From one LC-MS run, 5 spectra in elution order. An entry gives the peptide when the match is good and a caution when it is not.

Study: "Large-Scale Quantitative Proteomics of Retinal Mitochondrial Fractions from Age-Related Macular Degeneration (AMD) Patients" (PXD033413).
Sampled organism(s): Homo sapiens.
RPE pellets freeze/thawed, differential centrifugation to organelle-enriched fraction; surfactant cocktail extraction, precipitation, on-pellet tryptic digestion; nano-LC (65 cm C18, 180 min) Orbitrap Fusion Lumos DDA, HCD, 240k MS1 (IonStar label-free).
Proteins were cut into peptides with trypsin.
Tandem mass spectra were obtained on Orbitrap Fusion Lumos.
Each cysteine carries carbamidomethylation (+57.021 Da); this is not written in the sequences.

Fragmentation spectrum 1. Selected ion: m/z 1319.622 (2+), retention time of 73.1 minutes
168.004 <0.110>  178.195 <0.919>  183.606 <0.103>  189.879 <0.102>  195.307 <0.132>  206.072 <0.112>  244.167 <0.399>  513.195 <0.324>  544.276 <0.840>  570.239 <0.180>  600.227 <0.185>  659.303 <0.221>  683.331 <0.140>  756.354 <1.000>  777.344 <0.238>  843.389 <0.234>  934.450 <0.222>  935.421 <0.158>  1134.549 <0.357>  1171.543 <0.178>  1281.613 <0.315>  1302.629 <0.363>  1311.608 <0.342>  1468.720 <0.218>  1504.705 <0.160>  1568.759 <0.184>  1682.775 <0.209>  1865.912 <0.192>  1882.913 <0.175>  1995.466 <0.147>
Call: FNGGGHINHSIFWTNLSPN(+0.98)GGGEPK - firm, 99%
Fragment matches:
168.004 <0.110>[?]  178.195 <0.919>[?]  183.606 <0.103>[?]  189.879 <0.102>[?]  195.307 <0.132>[?]  206.072 <0.112>[?]  244.167 <0.399>[y2]  513.195 <0.324>[internal PN(+0.98)GGGE]  544.276 <0.840>[y6]  570.239 <0.180>[b6]  600.227 <0.185>[?]  659.303 <0.221>[y7]  683.331 <0.140>[b7]  756.354 <1.000>[y8]  777.344 <0.238>[?]  843.389 <0.234>[y9]  934.450 <0.222>[?]  935.421 <0.158>[?]  1134.549 <0.357>[b11]  1171.543 <0.178>[y12]  1281.613 <0.315>[b12]  1302.629 <0.363>[?]  1311.608 <0.342>[?]  1468.720 <0.218>[?]  1504.705 <0.160>[y14]  1568.759 <0.184>[b14]  1682.775 <0.209>[b15]  1865.912 <0.192>[?]  1882.913 <0.175>[b17]  1995.466 <0.147>[?]

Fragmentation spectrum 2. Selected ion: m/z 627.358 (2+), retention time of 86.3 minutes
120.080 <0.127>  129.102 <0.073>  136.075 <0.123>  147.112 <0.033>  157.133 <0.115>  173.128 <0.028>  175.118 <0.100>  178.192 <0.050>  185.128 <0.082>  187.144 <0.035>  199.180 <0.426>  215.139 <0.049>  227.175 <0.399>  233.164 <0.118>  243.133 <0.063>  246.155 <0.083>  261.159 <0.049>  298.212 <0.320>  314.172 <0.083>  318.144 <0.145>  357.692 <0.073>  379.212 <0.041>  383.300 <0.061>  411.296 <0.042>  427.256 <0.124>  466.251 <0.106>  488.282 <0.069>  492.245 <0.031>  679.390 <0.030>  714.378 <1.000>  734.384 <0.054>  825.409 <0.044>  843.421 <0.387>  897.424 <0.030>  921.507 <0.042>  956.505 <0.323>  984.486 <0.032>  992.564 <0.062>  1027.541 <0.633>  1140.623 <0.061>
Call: LLALEPELEAR - firm, 99%
Fragment matches:
120.080 <0.127>[?]  129.102 <0.073>[?]  136.075 <0.123>[?]  147.112 <0.033>[?]  157.133 <0.115>[internal LA-CO]  173.128 <0.028>[?]  175.118 <0.100>[y1]  178.192 <0.050>[?]  185.128 <0.082>[internal LA]  187.144 <0.035>[?]  199.180 <0.426>[a2]  215.139 <0.049>[internal LE-CO]  227.175 <0.399>[b2]  233.164 <0.118>[?]  243.133 <0.063>[internal LE]  246.155 <0.083>[y2]  261.159 <0.049>[?]  298.212 <0.320>[b3]  314.172 <0.083>[internal ALE]  318.144 <0.145>[?]  357.692 <0.073>[y6++]  379.212 <0.041>[?]  383.300 <0.061>[a4]  411.296 <0.042>[b4]  427.256 <0.124>[internal LALE]  466.251 <0.106>[?]  488.282 <0.069>[y4]  492.245 <0.031>[?]  679.390 <0.030>[?]  714.378 <1.000>[y6]  734.384 <0.054>[?]  825.409 <0.044>[y7-H2O]  843.421 <0.387>[y7]  897.424 <0.030>[?]  921.507 <0.042>[?]  956.505 <0.323>[y8]  984.486 <0.032>[?]  992.564 <0.062>[?]  1027.541 <0.633>[y9]  1140.623 <0.061>[y10]

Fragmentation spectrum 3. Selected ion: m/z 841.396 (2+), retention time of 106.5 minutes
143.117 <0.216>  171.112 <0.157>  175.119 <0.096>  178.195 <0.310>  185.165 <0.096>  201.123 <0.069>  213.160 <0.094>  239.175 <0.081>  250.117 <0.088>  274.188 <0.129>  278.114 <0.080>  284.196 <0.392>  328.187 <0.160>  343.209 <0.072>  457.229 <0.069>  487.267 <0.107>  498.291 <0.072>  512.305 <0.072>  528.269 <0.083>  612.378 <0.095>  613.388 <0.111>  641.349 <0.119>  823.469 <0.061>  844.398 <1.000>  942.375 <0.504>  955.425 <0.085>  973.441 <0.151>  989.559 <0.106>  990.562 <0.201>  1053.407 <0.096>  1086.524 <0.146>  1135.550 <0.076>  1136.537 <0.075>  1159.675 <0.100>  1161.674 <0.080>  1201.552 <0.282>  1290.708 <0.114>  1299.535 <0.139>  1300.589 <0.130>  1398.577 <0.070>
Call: AVLVDLEPGTMDS(+79.97)VR - firm, 98%
Fragment matches:
143.117 <0.216>[a2]  171.112 <0.157>[b2]  175.119 <0.096>[y1]  178.195 <0.310>[?]  185.165 <0.096>[internal VL-CO]  201.123 <0.069>[?]  213.160 <0.094>[internal VL]  239.175 <0.081>[?]  250.117 <0.088>[?]  274.188 <0.129>[y2]  278.114 <0.080>[?]  284.196 <0.392>[b3]  328.187 <0.160>[internal LVD]  343.209 <0.072>[y3-H3PO4]  457.229 <0.069>[internal VDLE]  487.267 <0.107>[?]  498.291 <0.072>[b5]  512.305 <0.072>[?]  528.269 <0.083>[?]  612.378 <0.095>[?]  613.388 <0.111>[?]  641.349 <0.119>[?]  823.469 <0.061>[?]  844.398 <1.000>[y8-H3PO4]  942.375 <0.504>[y8]  955.425 <0.085>[?]  973.441 <0.151>[y9-H3PO4]  989.559 <0.106>[?]  990.562 <0.201>[?]  1053.407 <0.096>[y9-H2O]  1086.524 <0.146>[y10-H3PO4]  1135.550 <0.076>[?]  1136.537 <0.075>[?]  1159.675 <0.100>[?]  1161.674 <0.080>[?]  1201.552 <0.282>[y11-H3PO4]  1290.708 <0.114>[?]  1299.535 <0.139>[y11]  1300.589 <0.130>[?]  1398.577 <0.070>[?]

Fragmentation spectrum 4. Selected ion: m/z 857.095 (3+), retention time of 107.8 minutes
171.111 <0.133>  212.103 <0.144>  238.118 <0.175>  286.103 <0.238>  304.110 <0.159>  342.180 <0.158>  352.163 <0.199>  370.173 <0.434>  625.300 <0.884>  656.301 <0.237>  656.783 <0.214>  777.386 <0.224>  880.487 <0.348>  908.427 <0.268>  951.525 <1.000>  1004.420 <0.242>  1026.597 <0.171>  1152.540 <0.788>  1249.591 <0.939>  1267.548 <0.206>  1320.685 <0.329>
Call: KPADLQNLAPGTNPPFMTFD(-18.01)GEVK - speculative, 20%; else KPADLQNLAPGTNPPFMT(-18.01)FDGEVK - speculative, 15%; else KPADLQNLAPGTNPPFMTFDGE(-18.01)VK - speculative, 5%
The site of the modification is ambiguous.
Fragment matches, taking the likeliest candidate:
171.111 <0.133>[?]  212.103 <0.144>[internal NP]  238.118 <0.175>[?]  286.103 <0.238>[?]  304.110 <0.159>[?]  342.180 <0.158>[internal PPF]  352.163 <0.199>[?]  370.173 <0.434>[internal PGTN]  625.300 <0.884>[y11++]  656.301 <0.237>[?]  656.783 <0.214>[?]  777.386 <0.224>[?]  880.487 <0.348>[b8]  908.427 <0.268>[y8]  951.525 <1.000>[b9]  1004.420 <0.242>[?]  1026.597 <0.171>[?]  1152.540 <0.788>[y10]  1249.591 <0.939>[y11]  1267.548 <0.206>[?]  1320.685 <0.329>[b13]

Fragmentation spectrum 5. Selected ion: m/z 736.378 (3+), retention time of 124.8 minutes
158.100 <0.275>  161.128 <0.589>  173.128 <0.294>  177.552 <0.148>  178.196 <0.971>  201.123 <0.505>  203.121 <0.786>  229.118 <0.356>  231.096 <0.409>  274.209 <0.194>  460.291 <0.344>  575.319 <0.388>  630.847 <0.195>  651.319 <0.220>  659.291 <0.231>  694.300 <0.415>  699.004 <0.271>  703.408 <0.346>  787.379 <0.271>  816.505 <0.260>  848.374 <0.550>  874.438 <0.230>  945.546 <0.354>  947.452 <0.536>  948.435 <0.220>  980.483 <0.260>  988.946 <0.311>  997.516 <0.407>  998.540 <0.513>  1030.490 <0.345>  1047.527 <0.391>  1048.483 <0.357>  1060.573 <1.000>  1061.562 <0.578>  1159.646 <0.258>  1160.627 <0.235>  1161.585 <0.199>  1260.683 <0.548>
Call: unassigned